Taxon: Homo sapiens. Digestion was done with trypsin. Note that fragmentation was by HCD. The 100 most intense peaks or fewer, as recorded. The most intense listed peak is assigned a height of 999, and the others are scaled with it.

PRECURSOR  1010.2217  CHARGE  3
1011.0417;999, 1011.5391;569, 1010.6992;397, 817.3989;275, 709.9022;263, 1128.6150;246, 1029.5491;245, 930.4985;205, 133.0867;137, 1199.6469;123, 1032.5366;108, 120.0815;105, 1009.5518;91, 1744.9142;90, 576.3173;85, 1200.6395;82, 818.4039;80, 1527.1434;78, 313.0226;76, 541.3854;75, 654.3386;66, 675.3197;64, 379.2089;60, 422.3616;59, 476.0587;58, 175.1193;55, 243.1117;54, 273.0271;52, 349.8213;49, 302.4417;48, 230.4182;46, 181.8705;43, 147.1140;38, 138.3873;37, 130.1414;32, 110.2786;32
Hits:
  QNLPNLMNLIATIFVFAVVIYFQGFR [0.90]
Calculated monoisotopic mass: 3027.6408 Da
Share of listed intensity explained: 30%
From protein: Protein transport protein Sec61 subunit alpha isoform 1 (SEC61A1, P61619)
Position in protein: 237-262
Neutral mass: 3027.643 Da
Residues whose order the peaks leave open: Q1-N2, L3-F16, F22-Q23, G24-F25
Ions assigned:
imm F: 120.0815
y1: 175.1193
b2: 243.1117
y3: 379.2089
y5: 654.3386
y6: 817.3989
y6 iso1: 818.4039
y7: 930.4985
y8: 1029.5491
y9: 1128.6150
y10: 1199.6469